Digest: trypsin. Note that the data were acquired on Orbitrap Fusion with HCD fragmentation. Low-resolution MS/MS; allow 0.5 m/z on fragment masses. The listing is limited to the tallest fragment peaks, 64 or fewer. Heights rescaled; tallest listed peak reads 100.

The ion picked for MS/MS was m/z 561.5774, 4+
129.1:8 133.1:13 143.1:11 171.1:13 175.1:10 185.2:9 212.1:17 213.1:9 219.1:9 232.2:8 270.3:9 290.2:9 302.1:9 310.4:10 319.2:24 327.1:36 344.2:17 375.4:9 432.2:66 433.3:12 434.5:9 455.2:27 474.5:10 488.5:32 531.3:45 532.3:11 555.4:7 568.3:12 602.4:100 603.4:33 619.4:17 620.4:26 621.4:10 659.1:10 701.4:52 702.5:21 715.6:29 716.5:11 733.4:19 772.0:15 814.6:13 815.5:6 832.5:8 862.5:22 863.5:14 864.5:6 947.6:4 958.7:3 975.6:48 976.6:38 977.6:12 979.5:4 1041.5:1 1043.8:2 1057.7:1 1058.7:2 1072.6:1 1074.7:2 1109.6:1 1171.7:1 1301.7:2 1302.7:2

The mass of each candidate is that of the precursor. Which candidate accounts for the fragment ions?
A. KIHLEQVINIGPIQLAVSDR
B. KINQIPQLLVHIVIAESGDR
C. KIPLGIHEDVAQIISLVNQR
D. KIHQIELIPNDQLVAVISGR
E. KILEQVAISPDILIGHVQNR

(D)
The counts of b and y ions that match are 6 for A, 6 for B, 7 for C, 22 for D and 5 for E.

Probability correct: 99%
Annotated peaks: y6 (602.4), y4 (432.2), y7 (701.4), b8 (975.6), y5 (531.3), b8+i (976.6), y6+i (603.4), b8^2 (488.5), b12^2 (715.6), b5 (620.4), y3 (319.2), b7 (862.5), y7+i (702.5), b13^2 (772.0), b7+i (863.5), y8 (814.6), y4+i (433.3), y5+i (532.3), b5+i (621.4), y1 (175.1), y3-17 (302.1), b6^2 (375.4), y2 (232.2), y8+i (815.5), a8 (947.6), b8-17 (958.7), b11 (1301.7), y10 (1057.7), b9 (1072.6), y11 (1171.7)